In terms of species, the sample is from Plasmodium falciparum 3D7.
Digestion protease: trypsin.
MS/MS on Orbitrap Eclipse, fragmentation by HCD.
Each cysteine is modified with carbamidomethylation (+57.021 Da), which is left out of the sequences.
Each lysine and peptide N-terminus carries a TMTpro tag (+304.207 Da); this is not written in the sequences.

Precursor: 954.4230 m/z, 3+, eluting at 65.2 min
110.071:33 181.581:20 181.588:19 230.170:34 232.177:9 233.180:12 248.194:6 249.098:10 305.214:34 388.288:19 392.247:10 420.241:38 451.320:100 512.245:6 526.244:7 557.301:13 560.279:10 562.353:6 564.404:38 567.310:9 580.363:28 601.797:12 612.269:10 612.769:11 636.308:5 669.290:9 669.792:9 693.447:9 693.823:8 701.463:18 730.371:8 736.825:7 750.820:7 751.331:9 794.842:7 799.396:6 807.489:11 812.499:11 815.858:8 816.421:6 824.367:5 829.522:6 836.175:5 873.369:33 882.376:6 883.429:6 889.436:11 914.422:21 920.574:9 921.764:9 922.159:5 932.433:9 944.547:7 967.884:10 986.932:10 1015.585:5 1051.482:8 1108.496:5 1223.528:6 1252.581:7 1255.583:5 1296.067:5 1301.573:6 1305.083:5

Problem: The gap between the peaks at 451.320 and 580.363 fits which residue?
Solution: The spacing comes out at 129.043. That corresponds to glutamate (E), residue mass 129.043.

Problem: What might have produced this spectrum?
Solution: HDRYENT[Phospho]S[Phospho]DDEDINIEK - 0.95

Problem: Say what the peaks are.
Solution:
imm H: 110.071
cleaved tag: 305.214
y1: 451.320
b2: 557.301
b6++: 560.279
y2-H2O: 562.353
y2: 580.363
b7-H3PO4++: 601.797
y3: 693.447
y4: 807.489
y5: 920.574
p-H3PO4+++: 921.764
Likely co-fragmented peptide: DFYSDHGDNY[Phospho]SCADQHLK, charge 3, m/z 954.09; its peaks: y2 564.404, b2 567.310, y3 701.463, b3 730.371, y4 829.522, b5 932.433, y5 944.547, y6 1015.585